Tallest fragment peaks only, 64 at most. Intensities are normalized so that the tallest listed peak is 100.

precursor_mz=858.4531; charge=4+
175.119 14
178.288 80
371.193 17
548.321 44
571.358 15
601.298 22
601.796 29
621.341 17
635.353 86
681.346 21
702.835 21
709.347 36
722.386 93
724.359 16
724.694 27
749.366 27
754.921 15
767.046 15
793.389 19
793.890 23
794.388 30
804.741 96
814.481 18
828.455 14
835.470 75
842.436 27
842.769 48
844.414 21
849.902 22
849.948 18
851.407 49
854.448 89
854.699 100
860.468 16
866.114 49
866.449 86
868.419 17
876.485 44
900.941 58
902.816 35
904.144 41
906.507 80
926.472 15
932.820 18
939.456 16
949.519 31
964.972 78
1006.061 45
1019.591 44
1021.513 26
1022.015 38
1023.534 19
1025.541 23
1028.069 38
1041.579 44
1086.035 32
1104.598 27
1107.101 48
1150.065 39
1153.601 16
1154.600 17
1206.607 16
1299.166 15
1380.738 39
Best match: HFATFAYGLHLAEENVQLEQLLALSSPIYR 0.90
Chemical formula: C159H240N40O45
Backbone bonds with an ion: 14 of 29
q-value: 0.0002
Protein match: T-protein (tyrA, P07023)
Location: 257-286
Residues whose order the peaks leave open: H1-E14, P27-Y29
Marked peaks: b21^3 at 804.741; y6 at 722.386; y5 at 635.353; b23^3+i at 866.449; y8 at 906.507; b17^2 at 964.972; y7 at 835.470; b16^2 at 900.941; b23^3 at 866.114; b15^2 at 851.407; b22^3+i at 842.769; y4 at 548.321; y9 at 1019.591; b20^2 at 1150.065; b18^2+i at 1022.015; b19^2 at 1086.035; b14^2 at 794.388; b22^3 at 842.436; b19^3+i at 724.694; b18^2 at 1021.513; b18^3 at 681.346; b25^3 at 932.820; QLE internal at 371.193; b21^2 at 1206.607; b19^3 at 724.359; b20^3 at 767.046; y1 at 175.119

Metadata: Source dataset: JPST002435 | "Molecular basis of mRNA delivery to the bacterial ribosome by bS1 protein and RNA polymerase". The sample comes from Escherichia coli. Whole-cell cross-linking of E. coli, RpoB pull-down, digestion, peptide size-exclusion chromatography fractionation; LC-MS/MS on Orbitrap Fusion Lumos. Sample details: fraction: peptide SEC fraction 6. Protein digestion was performed with trypsin. Fragmentation by HCD; spectra measured on Orbitrap Fusion Lumos.